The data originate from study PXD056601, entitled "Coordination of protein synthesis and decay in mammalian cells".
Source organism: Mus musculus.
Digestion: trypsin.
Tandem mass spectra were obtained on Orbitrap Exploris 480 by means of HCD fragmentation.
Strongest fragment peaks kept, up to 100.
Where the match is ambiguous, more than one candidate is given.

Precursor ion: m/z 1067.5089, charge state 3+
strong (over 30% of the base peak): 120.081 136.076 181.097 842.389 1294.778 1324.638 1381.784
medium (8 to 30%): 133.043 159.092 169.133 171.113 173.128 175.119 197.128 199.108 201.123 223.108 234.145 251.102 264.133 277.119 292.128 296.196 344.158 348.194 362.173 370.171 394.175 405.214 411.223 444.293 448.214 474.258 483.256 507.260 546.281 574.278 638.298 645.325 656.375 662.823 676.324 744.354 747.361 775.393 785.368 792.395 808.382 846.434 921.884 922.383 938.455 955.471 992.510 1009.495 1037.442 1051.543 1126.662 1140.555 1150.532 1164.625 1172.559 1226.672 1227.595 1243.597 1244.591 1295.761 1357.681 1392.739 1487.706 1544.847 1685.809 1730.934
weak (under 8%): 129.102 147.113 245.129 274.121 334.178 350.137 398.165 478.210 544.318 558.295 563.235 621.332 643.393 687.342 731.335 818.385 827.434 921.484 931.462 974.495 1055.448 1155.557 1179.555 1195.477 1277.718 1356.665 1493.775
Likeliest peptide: SLFPVVDYAYC[+57.0215]SIPTYPSGQIGFMLC[+57.0215]SK, probability 99%
Mods: carbamidomethylation on C11 and carbamidomethylation on C26
Monoisotopic mass: 3199.5069 Da
Intensity explained: 56%
Cleavages seen: 17 of 27
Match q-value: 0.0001
Protein's organism: Mus musculus
Precursor neutral mass: 3199.505 Da
Fragment matches:
- 1324.638: y12
- 136.076: imm. Y
- 120.081: imm. F
- 842.389: y7
- 181.097: internal-PT-H2O
- 938.455: y8-NH3
- 411.223: internal-PVVD
- 1685.809: y15
- 662.823: y12++
- 955.471: y8
- 173.128: a2
- 201.123: b2
- 344.158: internal-PTY-H2O
- 394.175: y3
- 199.108: internal-PT
- 645.325: internal-PVVDYA
- 1227.595: y11
- 638.298: y5
- 744.354: y13++
- 370.171: internal-PSGQ
- 1140.555: y10
- 507.260: y4
- 992.510: b9
- 197.128: internal-PV
- 133.043: imm. C(cam)
- 296.196: internal-PVV
- 348.194: b3
- 171.113: internal-IG
- 234.145: y2
- 483.256: internal-PSGQI
- 785.368: y6
- 362.173: internal-PTY
- 1487.706: y13
- 169.133: internal-PV-CO
- 129.102: y1-H2O
- 974.495: b9-H2O
- 350.137: internal-DYA
- 544.318: b5
- 274.121: internal-LC[+57.0215]
- 147.113: y1
- 245.129: y4-H2O++
Another precursor seems to contribute: QYIWYSPAPFLLPDGLVR [z=2] - y1 175.119, b2 292.128, b3 405.214, y4 444.293, y6 656.375, y10 1126.662, y13 1381.784, y14 1544.847, y15 1730.934